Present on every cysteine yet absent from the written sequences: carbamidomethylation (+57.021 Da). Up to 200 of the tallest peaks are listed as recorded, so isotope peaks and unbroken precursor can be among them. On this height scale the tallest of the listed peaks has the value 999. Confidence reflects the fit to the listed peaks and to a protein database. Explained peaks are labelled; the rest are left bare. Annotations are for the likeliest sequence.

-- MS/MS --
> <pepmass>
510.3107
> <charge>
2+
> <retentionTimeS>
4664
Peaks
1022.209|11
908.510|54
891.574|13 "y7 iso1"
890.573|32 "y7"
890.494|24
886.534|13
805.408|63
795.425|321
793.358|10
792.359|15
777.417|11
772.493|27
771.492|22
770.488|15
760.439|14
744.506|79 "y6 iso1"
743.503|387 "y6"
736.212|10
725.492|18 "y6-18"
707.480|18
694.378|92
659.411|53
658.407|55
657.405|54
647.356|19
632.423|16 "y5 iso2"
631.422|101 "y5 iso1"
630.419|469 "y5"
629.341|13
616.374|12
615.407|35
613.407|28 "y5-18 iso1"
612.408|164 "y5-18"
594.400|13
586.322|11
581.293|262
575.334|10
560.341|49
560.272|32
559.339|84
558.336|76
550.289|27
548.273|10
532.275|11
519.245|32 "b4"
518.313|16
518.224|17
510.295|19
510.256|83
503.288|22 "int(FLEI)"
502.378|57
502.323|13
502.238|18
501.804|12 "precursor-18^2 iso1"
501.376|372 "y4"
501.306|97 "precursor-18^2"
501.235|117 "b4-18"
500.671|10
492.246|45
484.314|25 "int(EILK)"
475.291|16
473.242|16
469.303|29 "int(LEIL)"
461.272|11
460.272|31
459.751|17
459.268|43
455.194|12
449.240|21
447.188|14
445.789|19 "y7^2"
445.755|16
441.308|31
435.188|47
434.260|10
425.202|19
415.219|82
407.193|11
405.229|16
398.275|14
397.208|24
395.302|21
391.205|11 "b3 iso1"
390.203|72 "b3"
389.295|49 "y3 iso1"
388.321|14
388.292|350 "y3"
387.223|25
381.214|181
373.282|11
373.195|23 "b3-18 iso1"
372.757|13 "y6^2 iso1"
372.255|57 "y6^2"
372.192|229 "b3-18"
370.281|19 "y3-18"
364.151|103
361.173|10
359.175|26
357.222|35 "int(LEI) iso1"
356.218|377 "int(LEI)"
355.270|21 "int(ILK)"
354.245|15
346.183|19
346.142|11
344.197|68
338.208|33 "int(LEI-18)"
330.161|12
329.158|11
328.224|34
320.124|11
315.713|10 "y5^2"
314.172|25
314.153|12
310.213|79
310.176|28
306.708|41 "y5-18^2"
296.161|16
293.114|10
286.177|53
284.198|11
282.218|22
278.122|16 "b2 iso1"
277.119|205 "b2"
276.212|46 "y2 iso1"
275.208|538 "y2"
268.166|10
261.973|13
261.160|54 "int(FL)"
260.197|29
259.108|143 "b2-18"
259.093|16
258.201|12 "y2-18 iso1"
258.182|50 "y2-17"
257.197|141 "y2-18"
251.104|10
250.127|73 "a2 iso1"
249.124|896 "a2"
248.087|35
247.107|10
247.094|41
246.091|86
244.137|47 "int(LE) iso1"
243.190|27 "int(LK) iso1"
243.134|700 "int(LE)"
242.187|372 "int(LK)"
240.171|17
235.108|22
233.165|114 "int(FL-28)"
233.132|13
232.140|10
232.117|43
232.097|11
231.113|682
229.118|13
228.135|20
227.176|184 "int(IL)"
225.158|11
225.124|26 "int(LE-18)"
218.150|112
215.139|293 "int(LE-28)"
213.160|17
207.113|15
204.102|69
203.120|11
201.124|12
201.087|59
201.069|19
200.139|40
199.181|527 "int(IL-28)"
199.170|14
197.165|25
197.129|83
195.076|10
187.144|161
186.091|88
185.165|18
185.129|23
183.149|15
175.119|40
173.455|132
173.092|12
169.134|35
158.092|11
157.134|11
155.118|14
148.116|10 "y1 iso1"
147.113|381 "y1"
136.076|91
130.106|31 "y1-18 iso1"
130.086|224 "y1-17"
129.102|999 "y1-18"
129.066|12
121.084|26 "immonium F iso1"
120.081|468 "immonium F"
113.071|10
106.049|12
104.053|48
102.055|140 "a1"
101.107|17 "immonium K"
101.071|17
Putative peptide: EFLEILKK, probability 99%
Modifications: none; Formula: C49H82N10O13; Monoisotopic mass: 1018.6063 Da; Mass error: +0.6 ppm; Share of listed intensity explained: 65%; Backbone bonds with an ion: 7 of 7; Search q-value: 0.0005; Source protein: Translation initiation factor IF-2 (infB, Q8R5Z1); Organism: Fusobacterium nucleatum; Precursor neutral mass: 1018.607 Da

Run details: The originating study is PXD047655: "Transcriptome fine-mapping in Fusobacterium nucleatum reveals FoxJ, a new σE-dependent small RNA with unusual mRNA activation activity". The sample material stems from Fusobacterium nucleatum subsp. nucleatum ATCC 23726. The sample: strain: ATCC 23726; material: cells; genome: NZ_CP028109.1. Proteolytic enzyme: trypsin. Recorded with HCD fragmentation (instrument: Orbitrap Fusion).